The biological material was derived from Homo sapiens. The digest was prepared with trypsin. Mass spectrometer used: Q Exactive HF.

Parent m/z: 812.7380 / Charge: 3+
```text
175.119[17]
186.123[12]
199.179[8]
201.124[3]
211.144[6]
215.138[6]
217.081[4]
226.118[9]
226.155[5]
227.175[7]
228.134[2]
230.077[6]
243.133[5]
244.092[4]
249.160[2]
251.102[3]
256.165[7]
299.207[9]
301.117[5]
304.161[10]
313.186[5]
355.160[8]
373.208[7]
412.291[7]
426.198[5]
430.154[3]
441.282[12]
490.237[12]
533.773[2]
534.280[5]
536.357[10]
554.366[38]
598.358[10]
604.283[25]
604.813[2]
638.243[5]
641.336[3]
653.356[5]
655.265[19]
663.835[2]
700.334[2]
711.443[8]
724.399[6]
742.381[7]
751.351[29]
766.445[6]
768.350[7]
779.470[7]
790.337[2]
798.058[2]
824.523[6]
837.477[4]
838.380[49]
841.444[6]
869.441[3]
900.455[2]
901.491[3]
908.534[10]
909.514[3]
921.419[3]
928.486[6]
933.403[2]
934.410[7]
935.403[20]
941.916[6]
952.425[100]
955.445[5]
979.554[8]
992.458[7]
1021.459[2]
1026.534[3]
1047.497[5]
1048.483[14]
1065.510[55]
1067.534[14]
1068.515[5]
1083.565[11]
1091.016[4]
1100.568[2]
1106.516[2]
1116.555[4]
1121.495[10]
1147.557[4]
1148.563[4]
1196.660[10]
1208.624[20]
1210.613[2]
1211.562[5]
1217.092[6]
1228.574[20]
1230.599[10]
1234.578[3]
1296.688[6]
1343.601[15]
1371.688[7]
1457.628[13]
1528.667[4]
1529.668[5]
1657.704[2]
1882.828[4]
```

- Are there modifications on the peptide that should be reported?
  Yes. Modification(s): deamidation on Q9.

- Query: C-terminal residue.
  R (arginine).

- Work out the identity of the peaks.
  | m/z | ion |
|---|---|
| 175.119 | y1 +R |
| 304.161 | y2 +E |
| 490.237 | y3 +W |
| 604.283 | y4 +N |
| 751.351 | y5 +F |
| 838.380 | y6 +S |
| 952.425 | y7 +N |
| 1065.510 | y8 +L |
| 1228.574 | y9 +Y |
| 1343.601 | y10 +D |
| 1457.628 | y11 +N |
| 1528.667 | y12 +A |
| 1657.704 | y13 +Q[Deamidated] |
| 1882.828 | y15 +PQ |
| 941.916 | y15^2+ |
| 1091.016 | y18^2+ +GKL |
| 1147.557 | y19^2+ +L |
| 256.165 | b3 +AAL |
| 313.186 | b4 +G |
| 441.282 | b5 +K |
| 554.366 | b6 +L |
| 779.470 | b8 +PQ |
| 979.554 | b10 +Q[Deamidated]A |
| 1208.624 | b12 +ND |
| 604.813 | b12^2+ |
| 1371.688 | b13 +Y |
| 934.410 | y7-18 |
| 935.403 | y7-17 |
| 1047.497 | y8-18 |
| 1048.483 | y8-17 |
| 1211.562 | y9-17 |
| 933.403 | y15-17^2+ |
| 536.357 | b6-18 |
| 186.123 | internal-GK |
| 211.144 | internal-LP |
| 226.118 | internal-PQ |
| 228.134 | internal-LN |
| 230.077 | internal-ND |
| 299.207 | internal-LGK |
| 355.160 | internal-PQQ[Deamidated] |
| 412.291 | internal-LGKL |
| 426.198 | internal-PQQ[Deamidated]A |
| 430.154 | internal-Q[Deamidated]AND |
| 655.265 | internal-PQQ[Deamidated]AND |
| 1529.668 | y12 isotope |

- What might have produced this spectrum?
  {"AALGKLPQQ[Deamidated]ANDYLNSFNWER": "fairly high"}

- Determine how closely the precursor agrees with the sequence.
  The mass error is +2.1 ppm, as the calculated m/z is 812.7363.

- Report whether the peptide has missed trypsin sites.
  It contains 1, located after K5.

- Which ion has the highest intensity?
  m/z 952.425 is labelled y7, which refers to the last 7 residues (NSFNWER), charge 1+.